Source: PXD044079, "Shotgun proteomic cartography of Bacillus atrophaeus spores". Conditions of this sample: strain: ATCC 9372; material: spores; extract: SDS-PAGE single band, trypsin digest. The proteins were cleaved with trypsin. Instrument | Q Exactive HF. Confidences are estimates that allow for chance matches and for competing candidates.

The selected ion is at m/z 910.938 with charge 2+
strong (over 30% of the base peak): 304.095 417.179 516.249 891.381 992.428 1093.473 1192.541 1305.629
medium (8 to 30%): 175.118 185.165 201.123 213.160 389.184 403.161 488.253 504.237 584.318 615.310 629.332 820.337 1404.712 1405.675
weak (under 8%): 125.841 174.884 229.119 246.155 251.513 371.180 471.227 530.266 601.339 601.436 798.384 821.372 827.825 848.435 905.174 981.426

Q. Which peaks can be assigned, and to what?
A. 1093.47: y(10), 1305.63: y(12), 1192.54: y(11), 304.10: b(3), 516.25: b(5), 992.43: y(9), 891.38: y(8), 417.18: b(4), 1404.71: y(13), 820.34: y(7), 389.18: a(4), 488.25: a(5), 201.12: int VT, 629.33: b(6), 504.24: y(4), 175.12: y(1), 213.16: int IV, 185.17: int IV-28, 246.16: y(2), 229.12: int DI, 601.34: a(6)

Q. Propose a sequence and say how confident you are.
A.
#1 GMDIVIVTTANSDEEAR | firm, 99%

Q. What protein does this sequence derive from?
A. Large ribosomal subunit protein uL5 (rplE, A0ABM5M3M0), residues 151 to 167.